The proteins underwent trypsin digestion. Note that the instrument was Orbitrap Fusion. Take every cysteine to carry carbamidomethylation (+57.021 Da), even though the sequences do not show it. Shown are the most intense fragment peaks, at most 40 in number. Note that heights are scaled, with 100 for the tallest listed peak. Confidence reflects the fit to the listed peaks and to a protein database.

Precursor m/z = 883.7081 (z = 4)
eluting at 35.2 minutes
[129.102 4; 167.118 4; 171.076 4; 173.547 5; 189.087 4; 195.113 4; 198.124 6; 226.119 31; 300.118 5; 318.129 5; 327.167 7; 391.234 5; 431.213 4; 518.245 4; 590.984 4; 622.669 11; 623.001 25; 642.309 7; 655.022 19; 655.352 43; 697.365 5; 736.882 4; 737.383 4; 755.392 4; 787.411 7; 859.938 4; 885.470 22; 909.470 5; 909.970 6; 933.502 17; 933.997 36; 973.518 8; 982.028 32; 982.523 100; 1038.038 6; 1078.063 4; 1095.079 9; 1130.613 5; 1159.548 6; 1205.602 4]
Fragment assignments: 982.523: y20++, 655.352: y20+++, 933.997: y19++, 226.119: internal PQ, 623.001: y19+++, 885.470: y18++, 1095.079: y22++, 973.518: y20-H2O++, 327.167: internal PQT, 642.309: internal PQTSVE, 787.411: y16++, 198.124: internal PQ-CO, 1038.038: y21-NH3++, 1159.548: b11, 697.365: y6, 1130.613: y23++, 391.234: internal PPPV, 318.129: b3, 300.118: b3-H2O, 431.213: b4, 518.245: b5, 1205.602: y12, 737.383: y15++ 13C, 195.113: internal PP, 171.076: b2-H2O, 736.882: y15++, 189.087: b2, 167.118: internal PP-CO, 129.102: y1-H2O
ID: TSELSPQTSVELAPQPPPVTGPIGSGVAHHAN(deam)QVK (confidence 55%); alternatively TSELSPQTSVELAPQPPPVTGPIGSGVAHHANQ(deam)VK (confidence 25%); alternatively something unlisted (confidence 20%)
Positional isomers that this scan does not fully resolve.